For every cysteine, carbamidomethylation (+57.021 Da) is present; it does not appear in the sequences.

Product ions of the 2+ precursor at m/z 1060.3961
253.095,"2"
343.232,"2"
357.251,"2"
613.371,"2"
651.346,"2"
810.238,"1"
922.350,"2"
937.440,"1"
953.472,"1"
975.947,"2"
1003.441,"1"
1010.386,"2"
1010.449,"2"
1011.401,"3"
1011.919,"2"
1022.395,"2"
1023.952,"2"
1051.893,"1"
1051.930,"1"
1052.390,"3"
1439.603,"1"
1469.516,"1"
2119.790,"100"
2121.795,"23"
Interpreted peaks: 357.251 [y3], 651.346 [y5], 937.440 [y8], 1439.603 [y12], 253.095 [b2], 810.238 [b6], 1011.401 [precursor-H3PO4^2+], 1051.893 [precursor-NH3^2+], 2119.790 [precursor]
Interpretation: DHANY[Phospho]EEDENGDIT[Phospho]PIK
Estimated confidence: 0.90
Lower-ranked matches: n/a
Modified residues: phosphorylation on Y5 and phosphorylation on T14
Monoisotopic mass: 2118.7820 Da
Bond coverage: 6 of 16
Protein's organism: Homo sapiens
Order taken from the database: D1-H2, A3-Y5, E7-E9, N10-D12, I13-T14, P15-K17

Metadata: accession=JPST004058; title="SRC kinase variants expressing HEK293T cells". The biological source of the sample is Homo sapiens. Sample details: strain: HEK293T; material: cell lysate; extract: TiO2 phosphopeptide enrichment. Peptides were produced with trypsin as the protease.